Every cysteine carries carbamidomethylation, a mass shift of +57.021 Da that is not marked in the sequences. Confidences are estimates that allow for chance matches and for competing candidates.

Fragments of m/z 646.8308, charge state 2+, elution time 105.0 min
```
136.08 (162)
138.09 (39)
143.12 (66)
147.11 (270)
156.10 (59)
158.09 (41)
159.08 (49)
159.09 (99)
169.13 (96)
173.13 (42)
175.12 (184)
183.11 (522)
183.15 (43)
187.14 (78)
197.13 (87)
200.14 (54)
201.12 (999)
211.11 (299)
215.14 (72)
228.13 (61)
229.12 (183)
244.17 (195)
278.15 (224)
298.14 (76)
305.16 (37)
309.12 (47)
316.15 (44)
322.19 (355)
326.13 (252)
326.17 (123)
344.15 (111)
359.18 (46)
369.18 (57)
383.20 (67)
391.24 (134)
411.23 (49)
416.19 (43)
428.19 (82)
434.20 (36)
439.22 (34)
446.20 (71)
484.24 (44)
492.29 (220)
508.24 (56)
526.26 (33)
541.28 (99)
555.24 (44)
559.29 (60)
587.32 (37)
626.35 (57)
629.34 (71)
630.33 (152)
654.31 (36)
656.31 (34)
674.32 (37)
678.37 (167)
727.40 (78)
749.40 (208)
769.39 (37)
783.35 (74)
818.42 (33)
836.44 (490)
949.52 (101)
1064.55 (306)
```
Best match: EVDLSAWTLMK 0.99
Calculated monoisotopic mass: 1291.6482 Da
Precursor error: -0.9 ppm
Explained intensity: 57%
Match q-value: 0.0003
Peak identities:
| m/z | ion |
|---|---|
| 147.11 | y1 |
| 278.15 | y2 |
| 391.24 | y3 |
| 492.29 | y4 |
| 678.37 | y5 |
| 749.40 | y6 |
| 836.44 | y7 |
| 949.52 | y8 |
| 1064.55 | y9 |
| 229.12 | b2 |
| 344.15 | b3 |
| 818.42 | y7-H2O |
| 211.11 | b2-H2O |
| 326.13 | b3-H2O |
| 439.22 | b4-H2O |
| 526.26 | b5-H2O |
| 201.12 | a2 |
| 316.15 | a3 |
| 159.08 | internal-SA |
| 187.14 | internal-TL-CO |
| 197.13 | internal-TL-H2O |
| 215.14 | internal-TL |
| 446.20 | internal-SAWT |
| 159.09 | imm W |

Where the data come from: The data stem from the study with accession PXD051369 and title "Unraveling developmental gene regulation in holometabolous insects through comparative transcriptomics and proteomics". The sample material stems from Bombyx mori. Sample details: material: whole animal; time: pupa, day 3 post-pupation; stage: pupa. Proteolysis: trypsin. Instrument = Orbitrap Exploris 480; fragmentation = HCD.